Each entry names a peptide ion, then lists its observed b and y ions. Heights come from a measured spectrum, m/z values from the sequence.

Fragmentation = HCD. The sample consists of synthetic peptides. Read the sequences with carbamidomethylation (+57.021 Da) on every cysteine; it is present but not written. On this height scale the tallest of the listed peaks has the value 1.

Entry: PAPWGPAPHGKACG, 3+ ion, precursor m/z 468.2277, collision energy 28
169.097 0.61 [b2]
236.070 0.14 [y2]
266.150 0.02 [b3]
307.107 0.05 [y3]
315.145 0.05 [y6++]
363.671 0.30 [y7++]
435.202 0.04 [y4]
447.716 0.21 [y9++]
476.227 0.81 [y10++]
492.223 0.28 [y5]
509.251 0.27 [b5]
569.267 0.75 [y11++]
606.303 0.05 [b6]
617.793 1.00 [y12++]
629.282 0.16 [y6]
653.311 0.15 [y13++]
677.341 0.04 [b7]
726.335 0.42 [y7]
797.372 0.05 [y8]
894.425 0.16 [y9]
951.447 0.49 [y10]
1137.526 0.09 [y11]

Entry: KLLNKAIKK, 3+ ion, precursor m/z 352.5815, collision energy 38
147.113 0.78 [y1]
242.186 0.48 [b2]
275.208 1.00 [y2]
355.270 0.10 [b3]
388.292 0.32 [y3]
459.329 0.49 [y4]
469.313 0.18 [b4]
587.424 0.17 [y5]
668.445 0.07 [b6]
701.467 0.18 [y6]

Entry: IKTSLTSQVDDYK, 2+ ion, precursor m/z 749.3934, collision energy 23
147.113 0.07 [y1]
242.186 0.36 [b2]
310.176 0.41 [y2]
343.234 0.11 [b3]
425.203 0.12 [y3]
430.266 0.04 [b4]
540.230 0.08 [y4]
543.350 0.13 [b5]
628.804 0.05 [y11++]
639.298 0.07 [y5]
644.398 0.07 [b6]
692.851 0.35 [y12++]
854.389 0.18 [y7]
859.488 0.06 [b8]
955.437 0.39 [y8]
958.557 0.06 [b9]
1068.521 0.14 [y9]
1073.584 0.11 [b10]
1155.553 0.25 [y10]
1188.611 0.47 [b11]
1256.600 1.00 [y11]
1351.674 0.08 [b12]

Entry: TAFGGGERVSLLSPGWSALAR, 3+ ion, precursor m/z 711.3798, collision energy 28
173.092 0.35 [b2]
175.119 0.06 [y1]
246.156 0.03 [y2]
320.160 0.06 [b3]
359.240 0.03 [y3]
429.235 1.00 [y8++]
430.277 0.03 [y4]
472.751 0.31 [y9++]
481.738 0.06 [b10++]
517.309 0.24 [y5]
538.280 0.07 [b11++]
594.822 0.05 [b12++]
638.338 0.08 [b13++]
678.885 0.04 [y13++]
703.389 0.13 [y6]
760.410 0.23 [y7]
849.968 0.05 [y16++]
857.463 0.86 [y8]
878.479 0.14 [y17++]
906.989 0.63 [y18++]
944.495 0.39 [y9]
962.469 0.06 [b10]
980.524 0.79 [y19++]
1057.579 0.07 [y10]
1075.553 0.17 [b11]
1188.637 0.14 [b12]
1275.669 0.23 [b13]

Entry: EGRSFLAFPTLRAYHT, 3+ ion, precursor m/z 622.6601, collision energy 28
120.066 0.09 [y1]
257.124 0.12 [y2]
343.172 0.02 [b3]
345.682 0.03 [b6++]
381.201 0.11 [b7++]
454.735 0.07 [b8++]
479.759 0.58 [y8++]
553.293 0.16 [y9++]
553.785 0.07 [b10++]
577.273 0.03 [b5]
588.812 0.03 [y10++]
645.354 0.02 [y11++]
647.326 0.02 [y5]
688.378 0.05 [b12++]
690.357 0.11 [b6]
723.896 0.07 [b13++]
760.410 0.05 [y6]
761.394 0.76 [b7]
762.404 0.27 [y13++]
805.428 1.00 [b14++]
861.458 0.11 [y7]
873.957 0.16 [b15++]
908.462 0.40 [b8]
958.510 0.61 [y8]
1105.579 0.04 [y9]
1106.563 0.03 [b10]
1176.616 0.02 [y10]

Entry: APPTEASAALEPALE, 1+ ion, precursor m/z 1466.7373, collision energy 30
169.097 0.15 [b2]
261.145 0.07 [y2]
367.198 0.05 [b4]
429.234 0.35 [y4]
496.240 0.77 [b5]
567.277 0.27 [b6]
654.309 0.49 [b7]
725.346 1.00 [b8]
796.384 0.94 [b9]
909.468 0.56 [b10]
1038.510 0.85 [b11]
1135.563 0.05 [b12]
1206.600 0.06 [b13]

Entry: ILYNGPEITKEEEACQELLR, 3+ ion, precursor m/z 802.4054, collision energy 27
175.119 0.07 [y1]
227.175 0.47 [b2]
288.203 0.04 [y2]
329.698 0.01 [y5++]
390.239 0.06 [b3]
401.287 0.03 [y3]
409.713 0.03 [y6++]
445.232 0.02 [y7++]
504.282 0.03 [b4]
509.753 0.01 [y8++]
530.330 0.04 [y4]
561.303 0.02 [b5]
629.838 0.01 [b11++]
658.388 0.08 [y5]
694.359 0.02 [b12++]
702.843 0.07 [y11++]
753.367 0.12 [y12++]
758.880 0.01 [b13++]
787.398 0.01 [b7]
794.399 0.02 [b14++]
809.909 0.06 [y13++]
818.419 0.12 [y6]
874.430 0.03 [y14++]
889.456 0.13 [y7]
922.957 0.29 [y15++]
938.443 0.01 [b16++]
951.467 0.46 [y16++]
1002.965 0.01 [b17++]
1008.489 0.51 [y17++]
1018.499 0.09 [y8]
1090.020 1.00 [y18++]
1146.562 0.15 [y19++]
1147.541 0.17 [y9]
1276.584 0.07 [y10]
1404.679 0.03 [y11]
1505.726 0.03 [y12]
1516.753 0.01 [b13]

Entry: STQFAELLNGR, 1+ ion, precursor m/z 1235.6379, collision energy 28
175.119 0.38 [y1]
346.183 0.16 [y3]
459.267 0.19 [y4]
464.214 0.16 [b4]
535.251 0.21 [b5]
572.352 1.00 [y5]
664.294 0.36 [b6]
777.378 0.42 [b7]
890.462 0.31 [b8]

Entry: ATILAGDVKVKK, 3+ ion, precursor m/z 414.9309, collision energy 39
147.113 1.00 [y1]
173.092 0.60 [b2]
275.208 0.48 [y2]
301.223 0.22 [y5++]
374.276 0.31 [y3]
387.248 0.28 [y7++]
422.766 0.35 [y8++]
479.308 0.20 [y9++]
502.371 0.44 [y4]
601.440 0.41 [y5]
773.488 0.77 [y7]
844.525 0.82 [y8]
957.609 0.19 [y9]

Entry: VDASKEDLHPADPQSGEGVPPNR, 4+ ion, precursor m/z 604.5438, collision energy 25
215.103 0.02 [b2]
242.137 0.31 [y4++]
291.672 0.02 [y5++]
386.215 0.05 [y3]
483.267 1.00 [y4]
569.286 0.04 [y11++]
592.939 0.05 [b17+++]
611.947 0.05 [b18+++]
630.309 0.04 [b6]
639.357 0.12 [y6]
639.802 0.13 [b12++]
688.328 0.03 [b13++]
745.336 0.03 [b7]
752.357 0.19 [b14++]
795.873 0.10 [b15++]
824.384 0.08 [b16++]
888.905 0.10 [b17++]
917.416 0.56 [b18++]
966.950 0.11 [b19++]
995.479 0.03 [b9]

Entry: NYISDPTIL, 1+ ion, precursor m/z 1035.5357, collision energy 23
278.114 0.13 [b2]
391.198 0.22 [b3]
443.286 1.00 [y4]
593.257 0.25 [b5]
645.345 0.17 [y6]
791.357 0.23 [b7]
904.441 0.86 [b8]

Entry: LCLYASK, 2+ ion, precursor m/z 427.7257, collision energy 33
147.113 0.38 [y1]
234.145 0.40 [y2]
274.122 0.60 [b2]
305.182 0.48 [y3]
387.206 0.05 [b3]
468.245 0.53 [y4]
581.329 1.00 [y5]
741.360 0.71 [y6]

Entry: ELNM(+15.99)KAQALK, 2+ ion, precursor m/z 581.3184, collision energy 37
147.113 1.00 [y1]
243.134 0.21 [b2]
260.197 0.44 [y2]
329.716 0.04 [y6++]
331.234 0.29 [y3]
357.177 0.15 [b3]
403.234 0.14 [y7++]
416.205 0.02 [b7++]
459.293 0.19 [y4]
460.255 0.16 [y8++]
504.212 0.04 [b4]
508.266 0.03 [b9++]
516.797 0.07 [y9++]
530.330 0.65 [y5]
632.307 0.03 [b5]
658.425 0.49 [y6]
703.344 0.06 [b6]
805.460 0.12 [y7]
831.403 0.04 [b7]
902.440 0.09 [b8]
919.503 0.17 [y8]
1015.524 0.01 [b9]